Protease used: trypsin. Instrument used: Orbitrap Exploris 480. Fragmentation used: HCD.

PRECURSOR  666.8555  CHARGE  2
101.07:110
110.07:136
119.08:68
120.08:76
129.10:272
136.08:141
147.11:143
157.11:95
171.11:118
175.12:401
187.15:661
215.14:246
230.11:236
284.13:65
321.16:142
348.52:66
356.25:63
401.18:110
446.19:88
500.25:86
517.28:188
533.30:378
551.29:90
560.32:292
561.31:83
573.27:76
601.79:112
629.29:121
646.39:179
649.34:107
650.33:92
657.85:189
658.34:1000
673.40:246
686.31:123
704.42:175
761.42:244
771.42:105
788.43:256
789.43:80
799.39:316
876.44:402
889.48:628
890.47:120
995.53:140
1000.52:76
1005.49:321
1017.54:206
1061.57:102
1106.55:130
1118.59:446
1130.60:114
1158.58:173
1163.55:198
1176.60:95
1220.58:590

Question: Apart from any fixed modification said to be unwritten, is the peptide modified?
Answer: No, none to report.

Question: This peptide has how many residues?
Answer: Residue count: 11.

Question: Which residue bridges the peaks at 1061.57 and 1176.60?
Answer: Difference 115.03, in line with aspartate (D) (residue mass 115.03).

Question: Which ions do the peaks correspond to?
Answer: {"y1 +R": 175.12, "y6": 704.42, "y9 +EVE": 1061.57, "y10 +D": 1176.60, "b3 +RDE": 401.18, "b4 +V": 500.25, "b5 +E": 629.29, "b6 +G": 686.31, "b7 +I": 799.39, "b9 +PV": 995.53, "b10 +Y": 1158.58, "y1-H2O": 157.11, "y2-NH3": 321.16, "y4-NH3": 517.28, "a10": 1130.60, "precursor-H2O++": 657.85, "precursor-NH3++": 658.34, "Y immonium": 136.08}

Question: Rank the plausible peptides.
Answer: {"RDEVEGIPVYR": "very strong"}
Apparently also in the isolation window: IGGTEDDISVTAR, 2+, precursor 667.34. Ions: b2 171.11, y7 761.42, y8 876.44, y9 1005.49, y10 1106.55, y12 1220.58